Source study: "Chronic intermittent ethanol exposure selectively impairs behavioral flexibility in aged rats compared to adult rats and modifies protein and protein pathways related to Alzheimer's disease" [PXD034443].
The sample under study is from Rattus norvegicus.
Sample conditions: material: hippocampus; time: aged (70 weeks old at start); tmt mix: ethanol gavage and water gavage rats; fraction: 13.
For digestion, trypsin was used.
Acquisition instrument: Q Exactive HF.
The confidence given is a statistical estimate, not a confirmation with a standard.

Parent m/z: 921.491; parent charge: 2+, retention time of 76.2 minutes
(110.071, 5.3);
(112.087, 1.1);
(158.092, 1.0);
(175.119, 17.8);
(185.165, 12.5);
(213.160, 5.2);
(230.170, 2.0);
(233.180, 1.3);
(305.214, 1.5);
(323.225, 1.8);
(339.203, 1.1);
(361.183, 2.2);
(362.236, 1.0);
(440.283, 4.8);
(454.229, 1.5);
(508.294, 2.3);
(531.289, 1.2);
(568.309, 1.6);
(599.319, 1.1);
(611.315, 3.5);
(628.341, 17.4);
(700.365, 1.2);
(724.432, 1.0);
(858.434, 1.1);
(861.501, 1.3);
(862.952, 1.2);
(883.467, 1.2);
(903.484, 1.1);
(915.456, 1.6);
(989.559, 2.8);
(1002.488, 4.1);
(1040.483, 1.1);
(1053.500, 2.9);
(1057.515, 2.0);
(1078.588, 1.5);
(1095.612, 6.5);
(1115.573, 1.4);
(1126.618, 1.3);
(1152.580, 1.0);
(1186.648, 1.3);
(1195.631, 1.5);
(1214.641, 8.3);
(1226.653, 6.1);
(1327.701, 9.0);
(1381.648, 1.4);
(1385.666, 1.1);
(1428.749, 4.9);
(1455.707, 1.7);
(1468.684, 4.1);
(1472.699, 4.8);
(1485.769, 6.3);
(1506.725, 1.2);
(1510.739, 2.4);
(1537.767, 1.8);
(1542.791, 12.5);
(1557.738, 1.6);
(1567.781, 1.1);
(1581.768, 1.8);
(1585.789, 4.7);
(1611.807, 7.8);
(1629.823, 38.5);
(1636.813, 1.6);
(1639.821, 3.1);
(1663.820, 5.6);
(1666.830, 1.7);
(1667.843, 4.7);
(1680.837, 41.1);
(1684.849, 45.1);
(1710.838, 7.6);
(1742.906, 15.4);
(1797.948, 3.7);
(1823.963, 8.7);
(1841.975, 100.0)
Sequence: (+304.21)-LLSGGSTMYPGIADR, probability 90%
Chemical formula: C74[13C]7H133N19[15N]2O25S; Monoisotopic mass: 1840.9678 Da; Intensity explained: 32%; Backbone bonds with an ion: 4 of 14; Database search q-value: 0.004; Protein: Uncharacterized protein (A0ABK0LR25); Species: Rattus norvegicus
Peak identities:
* 112.087 = Imm-R-17
* 158.092 = y1-17
* 175.119 = y1
* 305.214 = intact tag
* 361.183 = y3
* 531.289 = y5
* 611.315 = y6-17
* 628.341 = y6
* 1186.648 = a9
* 1214.641 = b9
* 1841.975 = precursor